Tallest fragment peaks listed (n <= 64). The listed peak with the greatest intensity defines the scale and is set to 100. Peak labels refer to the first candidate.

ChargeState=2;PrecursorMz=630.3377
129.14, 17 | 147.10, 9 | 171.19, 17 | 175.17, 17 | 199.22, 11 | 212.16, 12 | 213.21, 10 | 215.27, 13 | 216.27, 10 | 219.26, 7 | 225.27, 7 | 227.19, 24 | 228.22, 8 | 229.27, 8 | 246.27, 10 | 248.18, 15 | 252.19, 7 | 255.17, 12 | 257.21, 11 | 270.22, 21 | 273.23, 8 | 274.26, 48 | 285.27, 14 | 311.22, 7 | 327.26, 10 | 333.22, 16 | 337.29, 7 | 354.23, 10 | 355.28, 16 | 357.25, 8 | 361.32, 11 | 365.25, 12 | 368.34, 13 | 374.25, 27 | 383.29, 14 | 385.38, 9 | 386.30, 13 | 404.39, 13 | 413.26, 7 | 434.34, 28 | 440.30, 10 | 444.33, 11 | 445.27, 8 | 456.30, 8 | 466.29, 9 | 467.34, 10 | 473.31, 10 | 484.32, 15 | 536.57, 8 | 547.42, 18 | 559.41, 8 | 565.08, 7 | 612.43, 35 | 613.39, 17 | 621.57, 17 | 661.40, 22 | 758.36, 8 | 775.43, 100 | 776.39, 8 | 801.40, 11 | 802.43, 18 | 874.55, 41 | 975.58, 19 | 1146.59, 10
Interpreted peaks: y1 +R 175.17, y2 +A 246.27, y3 +S 333.22, y4 +T 434.34, y5 +L 547.42, y6 +N 661.40, y7 +N 775.43, y8 +V 874.55, y9 +T 975.58, y11 +GN 1146.59, b2 +LG 171.19, b3 +N 285.27, b4 +T 386.30, y11-18^2+ 565.08, b4-18 368.34, b5-18 467.34, a3 257.21, precursor-18^2+ 621.57, y7 M+1 776.39
Possible sequences:
1) LGNTVNNLTSAR | 0.99
Molecular formula: C51H90N18O19
Calculated mass: 1258.6630 Da
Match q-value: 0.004
Residues whose order the peaks leave open: none

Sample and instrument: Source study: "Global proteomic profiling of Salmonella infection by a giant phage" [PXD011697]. organism=Salmonella phage SPN3US. The study asks whether mass spectrometry can characterise the proteome of the giant Salmonella phage SPN3US during liquid infection of Salmonella Typhimurium. Cultures were infected with phage or mock-infected with buffer and sampled at several time points after infection. Whole-cell proteins were separated by SDS-PAGE and each lane was cut into slices for LC-MS/MS. The sample: material: cells; medium: M9CA medium with glucose. The sample was digested using trypsin. Instrument = Orbitrap Fusion Lumos. Fragment masses are of low resolution, good to about 0.5 m/z.